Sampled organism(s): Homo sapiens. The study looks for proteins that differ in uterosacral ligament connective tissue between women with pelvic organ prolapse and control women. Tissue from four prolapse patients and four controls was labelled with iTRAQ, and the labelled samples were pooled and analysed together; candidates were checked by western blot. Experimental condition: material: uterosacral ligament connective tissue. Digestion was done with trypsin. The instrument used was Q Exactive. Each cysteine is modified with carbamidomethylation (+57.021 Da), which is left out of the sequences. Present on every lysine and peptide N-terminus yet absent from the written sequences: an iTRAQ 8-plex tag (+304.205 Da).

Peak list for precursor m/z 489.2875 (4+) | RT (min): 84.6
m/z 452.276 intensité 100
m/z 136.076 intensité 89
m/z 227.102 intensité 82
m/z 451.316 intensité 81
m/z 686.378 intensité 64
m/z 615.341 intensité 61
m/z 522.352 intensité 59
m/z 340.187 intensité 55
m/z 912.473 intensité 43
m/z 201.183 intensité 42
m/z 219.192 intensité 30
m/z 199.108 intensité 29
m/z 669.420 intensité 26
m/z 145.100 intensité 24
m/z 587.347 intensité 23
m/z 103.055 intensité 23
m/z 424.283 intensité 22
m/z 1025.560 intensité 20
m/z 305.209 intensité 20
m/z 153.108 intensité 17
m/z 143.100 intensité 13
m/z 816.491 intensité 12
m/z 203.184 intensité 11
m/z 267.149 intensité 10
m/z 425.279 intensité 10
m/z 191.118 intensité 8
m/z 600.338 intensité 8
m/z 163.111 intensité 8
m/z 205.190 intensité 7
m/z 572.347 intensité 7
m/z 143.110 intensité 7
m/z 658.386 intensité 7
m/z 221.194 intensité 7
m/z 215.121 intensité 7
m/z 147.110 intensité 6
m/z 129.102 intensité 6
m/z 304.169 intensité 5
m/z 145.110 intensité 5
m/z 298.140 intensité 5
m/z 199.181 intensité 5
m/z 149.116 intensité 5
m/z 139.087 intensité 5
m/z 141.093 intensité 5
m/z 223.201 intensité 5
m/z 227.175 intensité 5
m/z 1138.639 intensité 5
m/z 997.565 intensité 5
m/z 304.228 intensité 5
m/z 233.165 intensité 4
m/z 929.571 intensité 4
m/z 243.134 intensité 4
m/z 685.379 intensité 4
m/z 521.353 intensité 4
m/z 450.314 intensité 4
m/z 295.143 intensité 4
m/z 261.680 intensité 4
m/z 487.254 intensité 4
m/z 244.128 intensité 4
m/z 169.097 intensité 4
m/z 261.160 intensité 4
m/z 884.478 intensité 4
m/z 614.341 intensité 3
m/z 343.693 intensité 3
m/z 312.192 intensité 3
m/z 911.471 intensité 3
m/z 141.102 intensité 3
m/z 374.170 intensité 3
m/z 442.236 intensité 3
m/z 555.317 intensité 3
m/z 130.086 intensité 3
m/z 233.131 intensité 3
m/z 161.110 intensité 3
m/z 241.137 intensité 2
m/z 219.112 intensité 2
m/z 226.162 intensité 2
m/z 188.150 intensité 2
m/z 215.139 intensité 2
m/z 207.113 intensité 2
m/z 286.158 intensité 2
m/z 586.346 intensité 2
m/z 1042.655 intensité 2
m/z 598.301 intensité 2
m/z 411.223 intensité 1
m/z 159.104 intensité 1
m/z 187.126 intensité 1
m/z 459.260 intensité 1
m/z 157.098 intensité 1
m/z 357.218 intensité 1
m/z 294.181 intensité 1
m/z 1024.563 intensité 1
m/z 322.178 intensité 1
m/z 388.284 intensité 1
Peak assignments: b1 at 452.276, imm. Y at 136.076, internal-PE at 227.102, y1 at 451.316, b3 at 686.378, b2 at 615.341, y2 at 522.352, internal-PEL at 340.187, b5 at 912.473, internal-PE-CO at 199.108, y3 at 669.420, a2 at 587.347, a1 at 424.283, b6 at 1025.560, whole tag at 305.209, y4 at 816.491, internal-FF-CO at 267.149, internal-FA-CO at 191.118, internal-PELLF at 600.338, a3 at 658.386, internal-APE at 298.140, internal-LL-CO at 199.181, internal-LL at 227.175, b7 at 1138.639, a6 at 997.565, internal-LF-CO at 233.165, y5 at 929.571, internal-EL at 243.134, internal-FF at 295.143, y2^2 at 261.680, internal-AP at 169.097, internal-LF at 261.160, a5 at 884.478, internal-AP-CO at 141.102, internal-FA at 219.112, y1^2 at 226.162, internal-EL-CO at 215.139, y7^2 at 586.346, y6 at 1042.655, internal-APEL at 411.223
Possible peptides: {"FYAPELLFFAK": "99%"}
Modifications: only the fixed ones
Chemical formula: C84[13C]14H144N18[15N]2O21
Calculated mass: 1953.1225 Da
Precursor mass error: -0.8 ppm
Intensity explained: 73%
Taxon: Homo sapiens
Precursor neutral mass: 1953.121 Da
Order not fixed by the main ion series: none